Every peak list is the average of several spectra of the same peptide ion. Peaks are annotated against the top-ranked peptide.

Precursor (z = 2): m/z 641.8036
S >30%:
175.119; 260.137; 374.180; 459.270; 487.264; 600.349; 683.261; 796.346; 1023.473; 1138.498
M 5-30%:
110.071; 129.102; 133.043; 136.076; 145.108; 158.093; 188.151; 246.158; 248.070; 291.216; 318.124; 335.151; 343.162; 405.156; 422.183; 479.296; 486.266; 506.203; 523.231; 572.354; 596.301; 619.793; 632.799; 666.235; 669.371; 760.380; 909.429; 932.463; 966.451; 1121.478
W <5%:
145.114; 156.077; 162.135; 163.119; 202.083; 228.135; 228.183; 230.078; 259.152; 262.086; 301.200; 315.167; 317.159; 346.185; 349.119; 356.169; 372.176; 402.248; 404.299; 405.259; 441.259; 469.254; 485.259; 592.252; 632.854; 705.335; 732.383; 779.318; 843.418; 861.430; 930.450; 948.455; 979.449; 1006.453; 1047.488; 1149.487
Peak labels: [(133.043, "immonium C(cam)"), (145.108, "tag ion"), (158.093, "y1-NH3"), (175.119, "y1"), (228.135, "int. GGL"), (248.070, "int. SC[+57.0215]"), (260.137, "b1"), (262.086, "int. C[+57.0215]T"), (317.159, "b2"), (318.124, "y2-NH3"), (335.151, "y2"), (346.185, "a3"), (349.119, "int. C[+57.0215]TS"), (356.169, "b3-H2O"), (374.180, "b3"), (405.156, "y3-NH3"), (422.183, "y3"), (459.270, "a4"), (469.254, "b4-H2O"), (487.264, "b4"), (506.203, "y4-NH3"), (523.231, "y4"), (572.354, "a5"), (600.349, "b5"), (632.799, "prec-H2O^2"), (666.235, "y5-NH3"), (683.261, "y5"), (732.383, "a6"), (760.380, "b6"), (779.318, "y6-NH3"), (796.346, "y6"), (843.418, "b7-H2O"), (861.430, "b7"), (909.429, "y7"), (930.450, "b8-H2O"), (948.455, "b8"), (966.451, "y8"), (1006.453, "y9-NH3"), (1023.473, "y9")]
Top hit: [+144.1021]-DGGLIC[+57.0215]TSC[+57.0215]R, probability 99%
Formula: C47[13C]3H87N16[15N]O18S2
Share of listed intensity explained: 69%
Backbone bonds with an ion: 9 of 9

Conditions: Derived from Plasmodium falciparum. Fragmented by HCD.